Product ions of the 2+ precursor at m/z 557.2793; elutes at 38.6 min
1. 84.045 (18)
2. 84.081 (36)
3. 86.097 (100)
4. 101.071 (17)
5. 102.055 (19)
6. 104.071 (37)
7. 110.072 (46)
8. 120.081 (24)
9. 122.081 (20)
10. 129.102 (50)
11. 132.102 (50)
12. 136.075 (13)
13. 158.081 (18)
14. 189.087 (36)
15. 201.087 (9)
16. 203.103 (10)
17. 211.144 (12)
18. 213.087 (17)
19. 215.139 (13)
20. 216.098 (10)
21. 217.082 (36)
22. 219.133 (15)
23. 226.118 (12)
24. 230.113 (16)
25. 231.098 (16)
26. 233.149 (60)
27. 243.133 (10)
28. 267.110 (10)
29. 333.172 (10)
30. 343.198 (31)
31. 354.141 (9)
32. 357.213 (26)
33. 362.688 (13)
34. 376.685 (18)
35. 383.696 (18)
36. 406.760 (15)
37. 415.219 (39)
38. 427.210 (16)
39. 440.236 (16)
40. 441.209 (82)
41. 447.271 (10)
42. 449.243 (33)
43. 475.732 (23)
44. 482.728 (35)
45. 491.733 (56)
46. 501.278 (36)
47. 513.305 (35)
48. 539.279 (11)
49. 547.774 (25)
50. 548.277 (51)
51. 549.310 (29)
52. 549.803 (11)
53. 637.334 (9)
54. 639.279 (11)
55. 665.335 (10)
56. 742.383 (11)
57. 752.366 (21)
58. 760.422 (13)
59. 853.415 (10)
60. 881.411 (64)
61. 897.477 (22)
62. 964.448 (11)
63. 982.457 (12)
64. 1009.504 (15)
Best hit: SEHRELETL
Certainty: secure
Molecular formula: C46H76N14O18; Error: -1.9 ppm; Intensity explained: 57%; Bonds covered: 6 of 8; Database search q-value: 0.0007; Protein: Centrobin (CNTROB, Q8N137); Protein positions: 343-351
Annotated peaks: 132.102 is y1, 233.149 is y2, 760.422 is y6, 897.477 is y7, 449.243 is y7++, 217.082 is b2, 354.141 is b3, 639.279 is b5, 752.366 is b6, 376.685 is b6++, 881.411 is b7, 441.209 is b7++, 982.457 is b8, 491.733 is b8++, 215.139 is y2-H2O, 440.236 is y7-H2O++, 964.448 is b8-H2O, 482.728 is b8-H2O++, 189.087 is a2, 853.415 is a7, 548.277 is precursor-H2O++, 203.103 is ET-CO internal, 213.087 is ET-H2O internal, 231.098 is ET internal, 243.133 is EL internal, 267.110 is EH internal, 84.045 is immonium E-H2O, 86.097 is immonium L/I, 102.055 is immonium E, 110.072 is immonium H

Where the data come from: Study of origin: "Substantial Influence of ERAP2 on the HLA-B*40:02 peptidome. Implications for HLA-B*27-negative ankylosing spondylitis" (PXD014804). Sample: Homo sapiens. The sample: strain: HMy2.C1R transfected with HLA-B*40:02; material: B lymphoblastoid cells; extract: HLA class I-bound peptides (W6/32 immunoaffinity, acid elution). Take into account that no protease digestion was applied to these peptides. The spectra come from Q Exactive, and fragmentation was by HCD.